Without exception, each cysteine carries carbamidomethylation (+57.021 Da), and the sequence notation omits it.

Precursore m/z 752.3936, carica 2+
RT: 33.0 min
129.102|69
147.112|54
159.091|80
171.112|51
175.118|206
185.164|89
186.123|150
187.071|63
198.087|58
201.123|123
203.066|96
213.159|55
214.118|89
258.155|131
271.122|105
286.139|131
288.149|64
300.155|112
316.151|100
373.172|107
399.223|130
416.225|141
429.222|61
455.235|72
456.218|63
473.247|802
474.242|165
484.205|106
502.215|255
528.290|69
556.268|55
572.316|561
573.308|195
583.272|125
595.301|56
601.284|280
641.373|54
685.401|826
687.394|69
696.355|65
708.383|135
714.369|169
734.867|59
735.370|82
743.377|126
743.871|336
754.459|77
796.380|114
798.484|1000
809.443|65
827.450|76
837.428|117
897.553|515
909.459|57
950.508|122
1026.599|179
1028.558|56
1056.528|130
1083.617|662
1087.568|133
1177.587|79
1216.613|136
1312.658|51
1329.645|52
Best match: not identified
Precursor neutral mass: 1502.773 Da

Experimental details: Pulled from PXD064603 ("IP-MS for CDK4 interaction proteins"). The sample analysed here came from Homo sapiens. Proteolysis was carried out with trypsin. The instrument in this experiment was Orbitrap Fusion Lumos; ions were fragmented by HCD.